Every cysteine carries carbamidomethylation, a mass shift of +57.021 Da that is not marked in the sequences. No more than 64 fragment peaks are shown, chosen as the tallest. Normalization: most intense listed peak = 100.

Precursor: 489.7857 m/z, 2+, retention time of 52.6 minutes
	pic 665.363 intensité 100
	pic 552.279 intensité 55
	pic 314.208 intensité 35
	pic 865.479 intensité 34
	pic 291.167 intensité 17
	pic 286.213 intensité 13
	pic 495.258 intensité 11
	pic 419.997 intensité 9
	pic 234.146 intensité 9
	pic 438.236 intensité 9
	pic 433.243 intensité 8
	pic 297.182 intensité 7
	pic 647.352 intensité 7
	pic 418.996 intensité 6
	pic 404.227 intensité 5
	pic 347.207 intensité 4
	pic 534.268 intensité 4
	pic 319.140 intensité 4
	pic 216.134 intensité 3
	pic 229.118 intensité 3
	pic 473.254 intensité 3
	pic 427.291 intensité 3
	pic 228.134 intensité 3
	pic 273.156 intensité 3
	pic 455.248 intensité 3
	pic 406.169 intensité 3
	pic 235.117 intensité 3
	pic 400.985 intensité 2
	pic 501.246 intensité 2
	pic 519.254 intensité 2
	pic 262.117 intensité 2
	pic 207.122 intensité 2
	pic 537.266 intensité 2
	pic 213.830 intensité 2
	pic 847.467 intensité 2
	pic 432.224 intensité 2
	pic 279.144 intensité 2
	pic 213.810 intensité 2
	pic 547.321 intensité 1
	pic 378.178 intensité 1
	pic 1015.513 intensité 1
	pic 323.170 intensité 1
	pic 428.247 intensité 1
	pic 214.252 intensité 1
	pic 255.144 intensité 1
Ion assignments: 234.146 [y2], 291.167 [y3], 438.236 [y4], 495.258 [y5], 552.279 [y6], 665.363 [y7], 865.479 [y8], 433.243 [y8^2], 314.208 [b2], 427.291 [b3], 216.134 [y2-H2O], 273.156 [y3-H2O], 534.268 [y6-H2O], 647.352 [y7-H2O], 847.467 [y8-H2O], 297.182 [b2-NH3], 286.213 [a2], 228.134 [int(LGG)], 262.117 [int(GGF)], 319.140 [int(GGFG)]
Shortlist: {"IK[Lactyl]LGGFGSK": "highly likely"}
Mods: lactylation on K2 | Monoisotopic mass: 977.5546 Da | Bond coverage: 7 of 8 | Protein's organism: Homo sapiens | Observed mass: 977.557 Da

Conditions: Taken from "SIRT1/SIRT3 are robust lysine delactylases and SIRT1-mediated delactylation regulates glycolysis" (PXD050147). Organism: Homo sapiens. Recorded for this sample: strain: HepG2; material: cells; health: hepatoblastoma; genotype: wild type; extract: lysine lactylation peptide enrichment (pan anti-Kla). The digestion used trypsin. Data were collected with HCD fragmentation on Q Exactive HF.